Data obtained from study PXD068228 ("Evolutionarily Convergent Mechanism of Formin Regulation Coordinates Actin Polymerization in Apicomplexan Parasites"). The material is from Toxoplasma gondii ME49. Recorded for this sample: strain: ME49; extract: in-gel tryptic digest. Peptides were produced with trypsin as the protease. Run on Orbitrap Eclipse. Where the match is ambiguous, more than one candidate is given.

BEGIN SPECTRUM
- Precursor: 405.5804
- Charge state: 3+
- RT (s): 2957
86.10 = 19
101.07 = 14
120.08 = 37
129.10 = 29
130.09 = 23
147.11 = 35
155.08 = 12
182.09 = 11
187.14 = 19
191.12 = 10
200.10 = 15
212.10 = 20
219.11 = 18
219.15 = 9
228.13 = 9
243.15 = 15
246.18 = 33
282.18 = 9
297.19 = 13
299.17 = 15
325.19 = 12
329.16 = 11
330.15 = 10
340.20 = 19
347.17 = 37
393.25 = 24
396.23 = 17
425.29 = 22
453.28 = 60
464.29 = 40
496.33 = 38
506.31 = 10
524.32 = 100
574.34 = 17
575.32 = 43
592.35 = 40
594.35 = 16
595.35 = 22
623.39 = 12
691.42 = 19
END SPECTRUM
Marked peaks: y1 +K (147.11) | y2 +V (246.18) | y3 +F (393.25) | y4 +A (464.29) | y5 +Q (592.35) | y6 +V (691.42) | b3 +KGG (243.15) | b4 +P (340.20) | b5 +L (453.28) | b6 +A (524.32) | b7 +V (623.39) | y1-H2O (129.10) | y1-NH3 (130.09) | y5-NH3 (575.32) | b6-H2O (506.31) | a5 (425.29) | a6 (496.33) | GP internal (155.08) | AF-CO internal (191.12) | QA internal (200.10) | GGP internal (212.10) | AF internal (219.11) | VQ internal (228.13) | PLA internal (282.18) | AVQ internal (299.17) | GGPL internal (325.19) | QAF internal (347.17) | imm. L/I (86.10) | imm. Q (101.07) | imm. F (120.08)
ID: KGGPLAVQAFVK (confidence 0.99)
PTMs: none
Elemental formula: C57H95N15O14
Calculated mass: 1213.7183 Da
Source protein: Transcription factor/nuclear export subunit 2 (TGME49_270930, S8F4P7)
Taxon: Toxoplasma gondii
Residues whose order the peaks leave open: K1-G3